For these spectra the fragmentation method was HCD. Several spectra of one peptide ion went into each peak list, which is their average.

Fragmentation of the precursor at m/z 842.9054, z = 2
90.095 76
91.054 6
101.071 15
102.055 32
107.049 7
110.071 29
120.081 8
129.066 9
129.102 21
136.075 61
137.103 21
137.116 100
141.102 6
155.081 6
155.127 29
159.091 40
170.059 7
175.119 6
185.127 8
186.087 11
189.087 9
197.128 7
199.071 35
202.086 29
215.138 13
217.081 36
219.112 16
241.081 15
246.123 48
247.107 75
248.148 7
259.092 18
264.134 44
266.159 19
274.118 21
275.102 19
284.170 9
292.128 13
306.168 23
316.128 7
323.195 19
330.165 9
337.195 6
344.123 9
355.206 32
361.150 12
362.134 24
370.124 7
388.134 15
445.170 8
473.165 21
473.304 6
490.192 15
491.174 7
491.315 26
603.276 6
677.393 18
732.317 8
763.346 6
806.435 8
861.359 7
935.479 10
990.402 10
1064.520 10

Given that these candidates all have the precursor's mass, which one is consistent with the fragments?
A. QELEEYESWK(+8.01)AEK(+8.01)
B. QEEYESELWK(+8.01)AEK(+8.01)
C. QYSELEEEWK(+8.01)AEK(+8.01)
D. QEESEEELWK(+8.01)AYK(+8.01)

Answer: C
Looking at matched b and y ions, we get 5 for A, 5 for B, 9 for C and 1 for D.

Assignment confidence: 99%
Ions assigned: 101.071 a_1 | 102.055 imm(E) | 136.075 imm(Y) | 137.116 y_1-H2O | 155.127 y_1 | 159.091 imm(W) | 264.134 a_2 | 266.159 y_2-H2O | 274.118 b_2-H2O | 275.102 b_2-NH3 | 284.170 y_2 | 292.128 b_2 | 330.165 internal SEL | 337.195 y_3-H2O | 355.206 y_3 | 361.150 b_3-H2O | 362.134 b_3-NH3 | 370.124 internal EEE-H2O | 388.134 internal EEE | 445.170 internal EEW | 473.304 y_4-H2O | 490.192 b_4-H2O | 491.174 b_4-NH3 | 491.315 y_4 | 603.276 b_5-H2O | 677.393 y_5 | 732.317 b_6-H2O | 806.435 y_6 | 861.359 b_7-H2O | 935.479 y_7 | 990.402 b_8-H2O | 1064.520 y_8